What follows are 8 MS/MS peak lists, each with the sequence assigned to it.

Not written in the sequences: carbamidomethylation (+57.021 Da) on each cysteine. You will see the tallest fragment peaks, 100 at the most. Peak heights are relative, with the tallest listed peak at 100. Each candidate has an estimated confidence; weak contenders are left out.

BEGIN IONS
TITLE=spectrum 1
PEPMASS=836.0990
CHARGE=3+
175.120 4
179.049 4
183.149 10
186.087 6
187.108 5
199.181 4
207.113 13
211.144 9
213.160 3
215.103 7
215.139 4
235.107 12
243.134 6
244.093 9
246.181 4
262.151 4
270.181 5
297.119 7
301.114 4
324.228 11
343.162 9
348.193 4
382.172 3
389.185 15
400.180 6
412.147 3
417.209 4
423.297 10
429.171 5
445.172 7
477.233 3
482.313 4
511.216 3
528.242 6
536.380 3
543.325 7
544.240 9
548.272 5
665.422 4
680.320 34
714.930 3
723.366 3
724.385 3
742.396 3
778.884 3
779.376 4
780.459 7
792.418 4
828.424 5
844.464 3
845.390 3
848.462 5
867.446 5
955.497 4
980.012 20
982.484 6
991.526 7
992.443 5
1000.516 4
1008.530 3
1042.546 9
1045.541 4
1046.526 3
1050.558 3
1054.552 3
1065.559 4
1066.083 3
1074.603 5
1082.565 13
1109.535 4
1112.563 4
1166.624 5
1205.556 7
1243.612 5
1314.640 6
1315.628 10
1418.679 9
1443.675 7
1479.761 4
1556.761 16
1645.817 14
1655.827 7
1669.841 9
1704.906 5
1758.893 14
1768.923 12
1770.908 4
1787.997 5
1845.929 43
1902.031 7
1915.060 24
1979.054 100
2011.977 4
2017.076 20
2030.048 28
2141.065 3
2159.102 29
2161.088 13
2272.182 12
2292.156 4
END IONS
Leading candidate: SFIEALSLNLGRPLEADPTFCR
Est. probability: 0.99
Calculated mass: 2505.2686 Da
Peak assignments: {"175.12": "y1", "207.11": "a2", "235.11": "b2", "348.19": "b3", "477.23": "b4", "548.27": "b5", "680.32": "y5", "980.01": "y17^2", "1205.56": "y10", "1418.68": "y12", "1645.82": "y14", "1758.89": "y15", "1845.93": "y16", "2030.05": "y18", "2141.07": "y19-H2O", "2159.10": "y19", "2272.18": "y20"}

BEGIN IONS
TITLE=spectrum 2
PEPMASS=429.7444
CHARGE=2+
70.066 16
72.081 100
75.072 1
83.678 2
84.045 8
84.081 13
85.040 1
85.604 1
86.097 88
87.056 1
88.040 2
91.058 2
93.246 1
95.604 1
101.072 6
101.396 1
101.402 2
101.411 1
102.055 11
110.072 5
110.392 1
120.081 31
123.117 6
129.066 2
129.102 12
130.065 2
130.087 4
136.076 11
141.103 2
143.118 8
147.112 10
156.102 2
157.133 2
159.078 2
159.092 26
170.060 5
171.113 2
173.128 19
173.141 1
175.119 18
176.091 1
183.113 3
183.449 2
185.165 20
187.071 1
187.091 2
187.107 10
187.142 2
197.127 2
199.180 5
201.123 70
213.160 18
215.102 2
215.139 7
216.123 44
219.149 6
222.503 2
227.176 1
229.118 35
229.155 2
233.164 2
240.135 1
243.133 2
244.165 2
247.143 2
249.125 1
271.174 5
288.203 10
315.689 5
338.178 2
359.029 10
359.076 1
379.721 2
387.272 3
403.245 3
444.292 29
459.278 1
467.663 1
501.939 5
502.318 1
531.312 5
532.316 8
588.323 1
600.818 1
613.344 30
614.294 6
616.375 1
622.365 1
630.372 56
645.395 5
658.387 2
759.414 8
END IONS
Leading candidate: VEWGVIR
Est. probability: 0.99
Calculated mass: 857.4759 Da
Peak assignments: {"72.08": "Imm-V", "84.05": "Imm-E-H2O", "86.10": "Imm-L/I", "102.06": "Imm-E", "159.09": "Imm-W", "175.12": "y1", "185.17": "internal VI-CO", "201.12": "a2", "213.16": "internal VI", "229.12": "b2", "271.17": "y2-NH3", "288.20": "y2", "315.69": "y5^2", "387.27": "y3", "444.29": "y4", "613.34": "y5-NH3", "630.37": "y5", "759.41": "y6"}

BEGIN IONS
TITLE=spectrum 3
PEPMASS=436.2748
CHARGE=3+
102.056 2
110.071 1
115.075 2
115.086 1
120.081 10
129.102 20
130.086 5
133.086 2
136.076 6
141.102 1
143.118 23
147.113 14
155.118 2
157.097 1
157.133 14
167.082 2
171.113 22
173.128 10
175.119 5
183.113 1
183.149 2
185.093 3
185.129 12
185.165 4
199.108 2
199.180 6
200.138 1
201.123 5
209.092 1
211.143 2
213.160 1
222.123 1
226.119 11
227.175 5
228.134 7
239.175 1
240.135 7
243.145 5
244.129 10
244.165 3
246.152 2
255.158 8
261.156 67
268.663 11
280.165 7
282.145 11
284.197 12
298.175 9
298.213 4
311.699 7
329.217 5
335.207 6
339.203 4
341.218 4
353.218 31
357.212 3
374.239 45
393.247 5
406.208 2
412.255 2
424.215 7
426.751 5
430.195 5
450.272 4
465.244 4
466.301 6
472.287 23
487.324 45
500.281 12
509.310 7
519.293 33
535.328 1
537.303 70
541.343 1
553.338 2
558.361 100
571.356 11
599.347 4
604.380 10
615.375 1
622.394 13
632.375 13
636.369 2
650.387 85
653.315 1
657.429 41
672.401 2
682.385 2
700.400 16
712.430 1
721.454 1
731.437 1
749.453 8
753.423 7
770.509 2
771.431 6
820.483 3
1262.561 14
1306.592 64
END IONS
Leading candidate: (pyro)-QKIPSIVALINK
Est. probability: 0.99
Calculated mass: 1305.8020 Da
Peak assignments: {"129.10": "y1-H2O", "130.09": "y1-NH3", "143.12": "internal VA-CO", "147.11": "y1", "157.10": "internal PS-CO", "157.13": "internal AL-CO", "167.08": "internal PS-H2O", "171.11": "internal VA", "173.13": "internal SI-CO", "183.11": "internal SI-H2O", "183.15": "internal IP-CO", "185.09": "internal PS", "185.13": "internal AL", "185.17": "internal IV-CO", "199.18": "internal LI-CO", "200.14": "internal IN-CO", "201.12": "internal SI", "211.14": "internal IP", "213.16": "internal IV", "222.12": "b2-H2O", "227.18": "internal LI", "228.13": "internal IN", "240.14": "b2", "243.15": "y2-H2O", "244.13": "y2-NH3", "244.17": "y4^2", "261.16": "y2", "280.17": "internal IPS-H2O", "284.20": "internal IVA", "298.18": "internal IPS", "298.21": "internal ALI", "329.22": "y6^2", "335.21": "b3-H2O", "341.22": "internal LIN", "353.22": "b3", "357.21": "y3-NH3", "374.24": "y3", "412.26": "internal ALIN", "450.27": "b4", "487.32": "y4", "509.31": "a5", "519.29": "b5-H2O", "537.30": "b5", "558.36": "y5", "622.39": "a6", "632.38": "b6-H2O", "650.39": "b6", "657.43": "y6", "749.45": "b7", "770.51": "y7"}

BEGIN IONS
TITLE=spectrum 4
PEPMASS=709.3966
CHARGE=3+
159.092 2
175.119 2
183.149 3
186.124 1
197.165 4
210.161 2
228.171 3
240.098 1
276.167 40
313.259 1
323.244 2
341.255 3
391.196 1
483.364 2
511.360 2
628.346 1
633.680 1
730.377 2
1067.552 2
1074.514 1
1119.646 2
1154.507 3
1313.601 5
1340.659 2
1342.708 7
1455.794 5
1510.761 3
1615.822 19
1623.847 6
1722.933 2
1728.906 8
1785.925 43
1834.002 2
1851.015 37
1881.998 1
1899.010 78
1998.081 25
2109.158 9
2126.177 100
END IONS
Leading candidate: KVLGLCLSAALNRPLEDTR
Est. probability: 0.99
Calculated mass: 2125.1678 Da
Peak assignments: {"175.12": "y1", "210.16": "b2-H2O", "228.17": "b2", "276.17": "y2", "313.26": "a3", "323.24": "b3-H2O", "341.26": "b3", "391.20": "y3", "483.36": "a5", "511.36": "b5", "628.35": "y11^2", "633.68": "y17^3", "730.38": "y6", "1342.71": "y12", "1455.79": "y13", "1615.82": "y14", "1728.91": "y15", "1785.93": "y16", "1834.00": "b17-NH3", "1851.02": "b17", "1882.00": "y17-NH3", "1899.01": "y17", "1998.08": "y18", "2126.18": "parent"}

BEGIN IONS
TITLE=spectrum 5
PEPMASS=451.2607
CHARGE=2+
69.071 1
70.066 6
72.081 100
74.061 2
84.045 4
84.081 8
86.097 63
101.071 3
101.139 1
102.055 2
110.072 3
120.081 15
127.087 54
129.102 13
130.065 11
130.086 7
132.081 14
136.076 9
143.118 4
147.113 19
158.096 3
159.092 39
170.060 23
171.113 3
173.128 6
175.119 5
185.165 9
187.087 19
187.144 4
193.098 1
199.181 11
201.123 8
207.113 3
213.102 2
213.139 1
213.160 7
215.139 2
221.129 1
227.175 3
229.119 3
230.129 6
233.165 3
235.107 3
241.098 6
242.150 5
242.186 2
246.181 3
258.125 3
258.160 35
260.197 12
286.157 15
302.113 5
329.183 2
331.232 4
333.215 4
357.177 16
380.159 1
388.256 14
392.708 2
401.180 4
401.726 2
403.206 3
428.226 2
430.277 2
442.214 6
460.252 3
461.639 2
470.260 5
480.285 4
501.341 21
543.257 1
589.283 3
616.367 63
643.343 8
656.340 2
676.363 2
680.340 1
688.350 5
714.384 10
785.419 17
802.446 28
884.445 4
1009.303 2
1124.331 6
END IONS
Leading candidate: VWDIGALK
Est. probability: 0.99
Calculated mass: 900.5069 Da
Peak assignments: {"72.08": "Imm-V", "84.08": "Imm-K-NH3", "86.10": "Imm-L/I", "129.10": "y1-H2O", "130.09": "y1-NH3", "143.12": "internal IG-CO", "147.11": "y1", "159.09": "Imm-W", "171.11": "internal IG", "201.12": "internal DI-CO", "229.12": "internal DI", "242.15": "internal IGA", "242.19": "y2-H2O", "258.16": "a2", "260.20": "y2", "286.16": "b2", "302.11": "internal WD", "331.23": "y3", "357.18": "internal DIGA", "388.26": "y4", "401.18": "b3", "401.73": "y7^2", "501.34": "y5", "616.37": "y6", "785.42": "y7-NH3", "802.45": "y7"}

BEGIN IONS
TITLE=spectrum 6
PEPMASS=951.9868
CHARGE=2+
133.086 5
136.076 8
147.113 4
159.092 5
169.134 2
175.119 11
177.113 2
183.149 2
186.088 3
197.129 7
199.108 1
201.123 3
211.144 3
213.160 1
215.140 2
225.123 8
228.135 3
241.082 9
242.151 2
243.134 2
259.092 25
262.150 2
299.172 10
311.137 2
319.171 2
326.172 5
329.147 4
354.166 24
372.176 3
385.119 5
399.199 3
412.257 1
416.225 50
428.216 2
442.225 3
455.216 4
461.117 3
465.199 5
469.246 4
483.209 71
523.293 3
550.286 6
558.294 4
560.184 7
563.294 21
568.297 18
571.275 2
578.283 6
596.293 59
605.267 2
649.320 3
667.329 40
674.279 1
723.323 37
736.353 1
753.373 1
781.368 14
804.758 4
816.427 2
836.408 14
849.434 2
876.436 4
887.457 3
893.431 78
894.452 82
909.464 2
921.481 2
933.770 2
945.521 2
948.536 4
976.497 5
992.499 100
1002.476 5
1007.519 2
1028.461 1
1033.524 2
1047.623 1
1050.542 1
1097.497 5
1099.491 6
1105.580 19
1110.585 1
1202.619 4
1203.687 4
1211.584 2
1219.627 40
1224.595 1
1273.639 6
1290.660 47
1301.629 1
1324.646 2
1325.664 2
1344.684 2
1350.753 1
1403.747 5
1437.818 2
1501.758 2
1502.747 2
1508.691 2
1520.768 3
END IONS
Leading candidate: QLEEIANIVGLCFPGSR
Est. probability: 0.99
Calculated mass: 1901.9669 Da
Peak assignments: {"175.12": "y1", "186.09": "internal AN", "213.16": "internal IV", "215.14": "internal LE-CO", "225.12": "b2-NH3", "228.14": "internal NI", "241.08": "internal EE-H2O", "242.15": "b2", "243.13": "internal LE", "259.09": "internal EE", "262.15": "y2", "299.17": "internal IAN", "319.17": "y3", "354.17": "b3-NH3", "372.18": "internal LEE", "399.20": "y4-NH3", "412.26": "internal IANI", "416.23": "y4", "428.22": "internal EIAN", "483.21": "b4-NH3", "563.29": "y5", "596.29": "b5-NH3", "667.33": "b6-NH3", "723.32": "y6", "781.37": "b7-NH3", "836.41": "y7", "893.43": "y8", "894.45": "b8-NH3", "992.50": "y9", "1050.54": "b10-NH3", "1105.58": "y10", "1219.63": "y11", "1273.64": "y12-NH3", "1290.66": "y12", "1403.75": "y13"}

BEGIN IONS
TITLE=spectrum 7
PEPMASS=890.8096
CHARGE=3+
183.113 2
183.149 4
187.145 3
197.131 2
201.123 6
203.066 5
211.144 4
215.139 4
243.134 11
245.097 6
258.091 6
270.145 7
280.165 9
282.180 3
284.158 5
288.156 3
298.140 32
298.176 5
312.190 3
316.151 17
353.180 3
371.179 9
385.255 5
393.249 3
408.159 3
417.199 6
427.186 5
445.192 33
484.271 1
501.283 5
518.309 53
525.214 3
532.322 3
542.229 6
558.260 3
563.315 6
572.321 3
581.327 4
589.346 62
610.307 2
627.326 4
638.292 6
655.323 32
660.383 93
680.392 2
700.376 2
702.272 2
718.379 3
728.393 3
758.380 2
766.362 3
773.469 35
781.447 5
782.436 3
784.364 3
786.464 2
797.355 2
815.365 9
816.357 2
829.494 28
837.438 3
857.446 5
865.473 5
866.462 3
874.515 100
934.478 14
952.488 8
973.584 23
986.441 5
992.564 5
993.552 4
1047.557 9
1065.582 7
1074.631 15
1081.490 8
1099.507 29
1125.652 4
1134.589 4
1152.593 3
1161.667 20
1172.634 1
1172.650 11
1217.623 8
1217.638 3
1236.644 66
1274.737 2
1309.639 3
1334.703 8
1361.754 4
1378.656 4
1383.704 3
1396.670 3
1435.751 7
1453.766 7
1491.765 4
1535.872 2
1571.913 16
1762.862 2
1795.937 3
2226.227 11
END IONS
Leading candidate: DSLEPCLGNLPLSLSTVTLAAPVFR
Est. probability: 0.99
Calculated mass: 2669.4098 Da
Peak assignments: {"183.11": "internal SL-H2O", "183.15": "internal LP-CO", "187.15": "internal TL-CO", "197.13": "internal PV", "201.12": "internal SL", "203.07": "b2", "211.14": "internal LP", "215.14": "internal TL", "243.13": "internal LE", "258.09": "internal PC", "280.17": "internal PLS-H2O", "288.16": "a3", "298.14": "b3-H2O", "298.18": "internal PLS", "316.15": "b3", "417.20": "a4", "427.19": "b4-H2O", "445.19": "b4", "501.28": "y4-NH3", "518.31": "y4", "572.32": "y5-NH3", "581.33": "y11^2", "589.35": "y5", "655.32": "internal PCLGNL", "660.38": "y6", "702.27": "b6", "773.47": "y7", "786.46": "y15^2", "797.36": "b7-H2O", "815.37": "b7", "874.52": "y8", "973.58": "y9", "1074.63": "y10", "1081.49": "b10-H2O", "1099.51": "b10", "1161.67": "y11", "1274.74": "y12", "1309.64": "b12", "1378.66": "b13-H2O", "1396.67": "b13", "1491.77": "b14-H2O", "1571.91": "y15", "2226.23": "y21"}

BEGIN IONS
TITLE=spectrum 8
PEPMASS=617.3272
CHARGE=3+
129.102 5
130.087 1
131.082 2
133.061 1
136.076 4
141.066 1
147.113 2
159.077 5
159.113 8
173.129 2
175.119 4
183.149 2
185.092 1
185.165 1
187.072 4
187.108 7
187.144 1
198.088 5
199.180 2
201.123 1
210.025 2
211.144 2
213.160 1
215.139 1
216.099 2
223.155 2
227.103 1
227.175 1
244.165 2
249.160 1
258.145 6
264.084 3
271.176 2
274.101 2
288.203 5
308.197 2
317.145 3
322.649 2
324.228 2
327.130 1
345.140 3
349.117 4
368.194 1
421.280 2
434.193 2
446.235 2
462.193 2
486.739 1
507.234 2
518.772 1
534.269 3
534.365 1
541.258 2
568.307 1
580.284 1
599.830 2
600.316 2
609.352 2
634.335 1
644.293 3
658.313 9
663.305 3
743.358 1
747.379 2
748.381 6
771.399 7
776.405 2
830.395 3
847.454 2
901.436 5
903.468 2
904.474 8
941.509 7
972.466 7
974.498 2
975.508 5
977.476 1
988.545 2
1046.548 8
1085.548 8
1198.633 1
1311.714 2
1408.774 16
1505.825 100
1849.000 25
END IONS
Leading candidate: ASGEPPLLLAASVHCATR
Est. probability: 0.99
Calculated mass: 1848.9516 Da
Peak assignments: {"131.08": "a2", "141.07": "b2-H2O", "159.08": "b2", "159.11": "internal SV-CO", "175.12": "y1", "183.15": "internal PL-CO", "187.07": "internal GE", "187.11": "internal SV", "198.09": "b3-H2O", "199.18": "internal LL-CO", "211.14": "internal PL", "216.10": "b3", "227.10": "internal EP", "227.18": "internal LL", "258.15": "internal ASV", "274.10": "internal SGE", "308.20": "internal PPL", "317.15": "a4", "322.65": "y5^2", "324.23": "internal PLL", "327.13": "b4-H2O", "345.14": "b4", "421.28": "internal PPLL", "486.74": "y9^2", "507.23": "y4", "534.27": "y10-H2O^2", "534.37": "internal PPLLL", "599.83": "y11^2", "644.29": "y5", "743.36": "y6", "830.40": "y7", "901.44": "y8", "972.47": "y9", "1085.55": "y10", "1198.63": "y11", "1311.71": "y12", "1408.77": "y13", "1505.83": "y14"}

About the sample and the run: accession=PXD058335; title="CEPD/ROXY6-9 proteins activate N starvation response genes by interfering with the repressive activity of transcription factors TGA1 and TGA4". Taxon: Arabidopsis thaliana. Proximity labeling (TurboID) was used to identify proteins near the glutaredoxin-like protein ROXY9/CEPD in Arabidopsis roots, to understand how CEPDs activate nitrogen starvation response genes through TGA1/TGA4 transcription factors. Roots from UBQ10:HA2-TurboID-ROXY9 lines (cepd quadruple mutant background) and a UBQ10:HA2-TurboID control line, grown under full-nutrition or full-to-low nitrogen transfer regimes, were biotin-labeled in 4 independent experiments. Proteins were digested with trypsin. Tandem mass spectra were obtained on Q Exactive HF. The software merged each recognised isotope cluster into one peak at charge 1.